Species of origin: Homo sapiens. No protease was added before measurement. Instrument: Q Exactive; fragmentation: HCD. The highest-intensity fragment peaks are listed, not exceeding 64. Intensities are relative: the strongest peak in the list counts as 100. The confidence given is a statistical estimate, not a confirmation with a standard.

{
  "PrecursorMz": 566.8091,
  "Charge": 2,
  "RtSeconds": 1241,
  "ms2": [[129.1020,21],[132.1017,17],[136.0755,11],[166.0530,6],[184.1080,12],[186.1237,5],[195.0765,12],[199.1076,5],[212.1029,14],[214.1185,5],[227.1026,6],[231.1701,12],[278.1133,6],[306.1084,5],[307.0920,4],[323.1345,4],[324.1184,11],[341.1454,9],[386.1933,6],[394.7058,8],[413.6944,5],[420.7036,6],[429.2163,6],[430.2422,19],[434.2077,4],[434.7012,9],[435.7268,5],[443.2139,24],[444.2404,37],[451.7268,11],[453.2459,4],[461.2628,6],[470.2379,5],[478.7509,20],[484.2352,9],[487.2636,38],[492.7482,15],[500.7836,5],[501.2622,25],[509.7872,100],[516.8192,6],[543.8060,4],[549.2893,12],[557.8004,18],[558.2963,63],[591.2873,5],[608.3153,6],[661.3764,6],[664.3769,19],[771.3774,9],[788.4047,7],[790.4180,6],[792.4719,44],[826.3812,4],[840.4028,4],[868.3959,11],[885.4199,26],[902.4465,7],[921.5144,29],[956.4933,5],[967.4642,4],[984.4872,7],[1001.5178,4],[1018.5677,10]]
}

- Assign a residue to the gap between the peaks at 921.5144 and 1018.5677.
  Gap: 97.0533 | Match: proline (P) | Residue mass: 97.0528

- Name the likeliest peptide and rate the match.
  1. NPEKRYNVL	very high

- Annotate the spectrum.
  132.1017 (y1); 231.1701 (y2); 664.3769 (y5); 792.4719 (y6); 921.5144 (y7); 461.2628 (y7++); 1018.5677 (y8); 509.7872 (y8++); 212.1029 (b2); 341.1454 (b3); 788.4047 (b6); 394.7058 (b6++); 902.4465 (b7); 451.7268 (b7++); 1001.5178 (b8); 501.2622 (b8++); 500.7836 (y8-H2O++); 195.0765 (b2-NH3); 323.1345 (b3-H2O); 324.1184 (b3-NH3); 608.3153 (b5-NH3); 771.3774 (b6-NH3); 386.1933 (b6-NH3++); 885.4199 (b7-NH3); 443.2139 (b7-NH3++); 984.4872 (b8-NH3); 492.7482 (b8-NH3++); 184.1080 (a2); 557.8004 (prec-H2O++); 558.2963 (prec-NH3++); 186.1237 (int. NV-CO); 199.1076 (int. PE-CO); 214.1185 (int. NV); 227.1026 (int. PE); 278.1133 (int. YN); 136.0755 (imm. Y)

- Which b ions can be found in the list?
  b2, b3, b6, b7 and b8.

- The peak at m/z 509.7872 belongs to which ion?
  The m/z 509.7872 peak is y8++, meaning the last 8 residues (PEKRYNVL), charge 2+.